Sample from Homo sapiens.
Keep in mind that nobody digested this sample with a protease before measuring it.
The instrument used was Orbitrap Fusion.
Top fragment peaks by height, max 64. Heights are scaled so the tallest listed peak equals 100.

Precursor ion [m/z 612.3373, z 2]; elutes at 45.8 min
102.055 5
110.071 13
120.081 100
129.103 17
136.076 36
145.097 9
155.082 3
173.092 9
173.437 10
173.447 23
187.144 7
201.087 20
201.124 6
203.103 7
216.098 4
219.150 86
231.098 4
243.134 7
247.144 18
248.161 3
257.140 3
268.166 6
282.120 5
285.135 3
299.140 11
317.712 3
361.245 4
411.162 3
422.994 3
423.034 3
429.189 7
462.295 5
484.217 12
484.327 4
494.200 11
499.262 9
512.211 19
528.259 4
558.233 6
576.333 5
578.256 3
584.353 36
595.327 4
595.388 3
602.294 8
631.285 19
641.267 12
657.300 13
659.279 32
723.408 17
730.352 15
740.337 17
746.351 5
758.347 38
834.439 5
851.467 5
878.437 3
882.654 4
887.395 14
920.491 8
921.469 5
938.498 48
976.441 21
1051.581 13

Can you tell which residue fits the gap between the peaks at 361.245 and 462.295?
The step is 101.050; threonine (T) has residue mass 101.048 and matches it.

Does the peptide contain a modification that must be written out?
No, there is none to report.

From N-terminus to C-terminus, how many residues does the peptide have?
Its length is 11 residues.

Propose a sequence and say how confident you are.
ATISQFNTLTK (0.99)

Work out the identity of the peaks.
y2 248.161, y3 361.245, y4 462.295, y5 576.333, y6 723.408, y7 851.467, y8 938.498, y9 1051.581, b2 173.092, y1-H2O 129.103, y7-NH3 834.439, y8-H2O 920.491, y8-NH3 921.469, b2-H2O 155.082, b3-H2O 268.166, a2 145.097, imm(F) 120.081
Probably co-isolated: FVTEGSHFVEA/2 at m/z 611.79, with b2 247.144, y5 602.294, y7 746.351, b7 758.347, y9 976.441